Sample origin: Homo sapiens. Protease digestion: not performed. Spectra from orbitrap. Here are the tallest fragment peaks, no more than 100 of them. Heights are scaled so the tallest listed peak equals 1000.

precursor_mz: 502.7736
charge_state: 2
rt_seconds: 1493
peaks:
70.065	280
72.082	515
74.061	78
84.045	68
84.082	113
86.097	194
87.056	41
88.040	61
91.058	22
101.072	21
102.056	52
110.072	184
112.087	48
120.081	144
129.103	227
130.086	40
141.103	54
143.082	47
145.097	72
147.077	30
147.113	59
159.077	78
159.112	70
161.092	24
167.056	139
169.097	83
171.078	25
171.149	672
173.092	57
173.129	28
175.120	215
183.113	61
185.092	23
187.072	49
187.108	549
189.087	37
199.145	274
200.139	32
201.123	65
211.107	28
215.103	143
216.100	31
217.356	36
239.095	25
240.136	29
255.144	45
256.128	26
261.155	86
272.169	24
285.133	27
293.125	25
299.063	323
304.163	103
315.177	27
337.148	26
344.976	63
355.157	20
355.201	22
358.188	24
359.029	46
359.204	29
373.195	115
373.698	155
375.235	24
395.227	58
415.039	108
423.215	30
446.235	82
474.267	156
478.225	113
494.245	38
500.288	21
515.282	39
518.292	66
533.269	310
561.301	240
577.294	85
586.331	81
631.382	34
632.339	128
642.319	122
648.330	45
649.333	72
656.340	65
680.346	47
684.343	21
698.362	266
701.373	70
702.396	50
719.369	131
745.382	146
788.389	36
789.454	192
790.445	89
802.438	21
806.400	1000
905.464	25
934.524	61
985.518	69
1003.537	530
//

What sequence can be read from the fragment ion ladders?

The neutral mass is 1003.533 Da for the 2+ precursor at m/z 502.7736.

With water plus a proton (19.018) as the starting point, the y ladder from the C-terminus reads:
y1 175.120: +156.102 = R
y2 272.169: +97.049 = P
y3 359.204: +87.035 = S
y4 446.235: +87.031 = S
y5 533.269: +87.034 = S
y6 632.339: +99.070 = V
y7 719.369: +87.030 = S
y8 806.400: +87.031 = S
y9 905.464: +99.064 = V
Delta (MH+ - last y): 99.08 = V

Answer: the peptide is VVSSVSSSPR, with calculated mass 1003.530 Da.

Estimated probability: 0.99
Fragment ions: 806.400 is y8, 171.149 is a2, 72.082 is Imm-V, 533.269 is y5, 70.065 is Imm-P, 199.145 is b2, 175.120 is y1, 719.369 is y7, 632.339 is y6, 446.235 is y4, 112.087 is Imm-R-NH3, 255.144 is y2-NH3, 788.389 is y8-H2O, 359.204 is y3, 905.464 is y9, 272.169 is y2, 355.201 is b4-H2O